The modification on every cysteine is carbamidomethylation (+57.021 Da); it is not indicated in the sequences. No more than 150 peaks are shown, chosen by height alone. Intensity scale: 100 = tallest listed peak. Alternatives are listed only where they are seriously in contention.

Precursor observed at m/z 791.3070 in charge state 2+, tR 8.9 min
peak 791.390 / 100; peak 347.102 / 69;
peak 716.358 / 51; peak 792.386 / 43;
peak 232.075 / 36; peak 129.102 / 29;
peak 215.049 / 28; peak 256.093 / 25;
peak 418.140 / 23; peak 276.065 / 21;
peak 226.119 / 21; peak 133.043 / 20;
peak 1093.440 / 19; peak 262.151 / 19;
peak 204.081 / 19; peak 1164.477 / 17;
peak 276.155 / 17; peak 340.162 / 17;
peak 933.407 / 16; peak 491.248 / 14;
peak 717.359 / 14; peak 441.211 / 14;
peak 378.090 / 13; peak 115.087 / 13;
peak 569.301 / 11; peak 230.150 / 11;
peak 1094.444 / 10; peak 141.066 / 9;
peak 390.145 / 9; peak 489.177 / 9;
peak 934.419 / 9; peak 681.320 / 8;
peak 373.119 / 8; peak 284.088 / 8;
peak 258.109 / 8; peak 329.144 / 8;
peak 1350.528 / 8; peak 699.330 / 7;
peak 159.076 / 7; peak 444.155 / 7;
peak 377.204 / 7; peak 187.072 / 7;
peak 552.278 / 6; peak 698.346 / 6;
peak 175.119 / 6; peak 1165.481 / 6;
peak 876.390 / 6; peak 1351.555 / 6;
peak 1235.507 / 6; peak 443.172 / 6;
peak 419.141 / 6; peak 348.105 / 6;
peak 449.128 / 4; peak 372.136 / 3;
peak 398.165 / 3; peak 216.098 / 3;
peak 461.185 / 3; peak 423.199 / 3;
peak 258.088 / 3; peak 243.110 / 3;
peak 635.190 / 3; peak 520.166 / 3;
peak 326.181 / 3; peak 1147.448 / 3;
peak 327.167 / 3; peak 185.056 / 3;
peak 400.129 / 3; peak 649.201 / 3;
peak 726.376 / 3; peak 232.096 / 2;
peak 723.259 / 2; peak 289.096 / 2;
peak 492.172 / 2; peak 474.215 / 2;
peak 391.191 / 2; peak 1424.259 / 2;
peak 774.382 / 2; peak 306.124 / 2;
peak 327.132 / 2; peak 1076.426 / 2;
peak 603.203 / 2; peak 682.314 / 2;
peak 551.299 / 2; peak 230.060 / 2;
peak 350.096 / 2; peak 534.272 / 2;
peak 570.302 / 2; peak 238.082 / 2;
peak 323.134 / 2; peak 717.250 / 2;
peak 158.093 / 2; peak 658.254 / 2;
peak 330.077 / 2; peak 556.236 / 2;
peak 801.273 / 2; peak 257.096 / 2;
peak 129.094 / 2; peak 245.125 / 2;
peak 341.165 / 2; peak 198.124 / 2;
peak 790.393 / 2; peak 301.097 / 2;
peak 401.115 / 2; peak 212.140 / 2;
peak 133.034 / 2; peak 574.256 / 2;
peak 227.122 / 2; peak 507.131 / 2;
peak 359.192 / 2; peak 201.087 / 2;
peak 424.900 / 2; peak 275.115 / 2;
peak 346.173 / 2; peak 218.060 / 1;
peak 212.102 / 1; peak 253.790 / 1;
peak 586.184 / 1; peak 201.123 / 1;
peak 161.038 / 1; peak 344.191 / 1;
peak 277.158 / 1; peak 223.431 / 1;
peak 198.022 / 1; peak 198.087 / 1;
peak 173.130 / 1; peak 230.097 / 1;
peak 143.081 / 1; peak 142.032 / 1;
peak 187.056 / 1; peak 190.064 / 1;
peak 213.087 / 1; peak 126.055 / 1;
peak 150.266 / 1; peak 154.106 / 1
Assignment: ACDAACGCPQNTKE
Assignment confidence: near certain
Modifications: only the fixed ones | Molecular formula: C59H96N20O25S3 | Monoisotopic mass: 1580.6018 Da | Backbone bonds with an ion: 10 of 13 | Observed mass: 1580.599 Da | Cleavage: one end was not made by the enzyme | Order not fixed by the main ion series: A1-C2, P9-Q10, K13-E14
Identified fragments: 115.087 [AA-CO internal], 133.043 [immonium C(cam)], 143.081 [AA internal], 159.076 [DA-CO internal], 187.072 [DA internal], 190.064 [CG-CO internal], 198.087 [NT-H2O internal], 198.124 [PQ-CO internal], 204.081 [a2+], 212.140 [TK-H2O internal], 216.098 [NT internal], 218.060 [CG internal], 226.119 [PQ internal], 227.122 [PQ internal M+1], 230.150 [TK internal], 232.075 [b2+], 243.110 [QN internal], 258.109 [DAA internal], 276.065 [CD internal], 276.155 [y2+], 277.158 [y2+ M+1], 289.096 [ACG internal], 326.181 [NTK-H2O internal], 340.162 [PQN internal], 341.165 [PQN internal M+1], 344.191 [NTK internal], 347.102 [b3+], 348.105 [b3+ M+1], 359.192 [y3-H2O+], 377.204 [y3+], 378.090 [CGC internal], 390.145 [a4+], 400.129 [b4-H2O+], 418.140 [b4+], 419.141 [b4+ M+1], 441.211 [PQNT internal], 443.172 [GCPQ internal], 449.128 [ACGC internal], 461.185 [a5+], 474.215 [y4-NH3+], 489.177 [b5+], 491.248 [y4+], 569.301 [PQNTK internal], 570.302 [PQNTK internal M+1], 649.201 [b6+], 698.346 [y6-H2O+], 699.330 [y6-NH3+], 716.358 [y6+], 717.359 [y6+ M+1], 876.390 [y7+], 933.407 [y8+], 1076.426 [y9-NH3+], 1093.440 [y9+], 1094.444 [y9+ M+1], 1147.448 [y10-NH3+], 1164.477 [y10+], 1165.481 [y10+ M+1], 1235.507 [y11+], 1350.528 [y12+]

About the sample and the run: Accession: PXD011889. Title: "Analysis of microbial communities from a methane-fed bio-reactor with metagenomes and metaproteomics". The sample was digested using trypsin. Fragment spectra were generated by HCD and measured on Q Exactive Plus.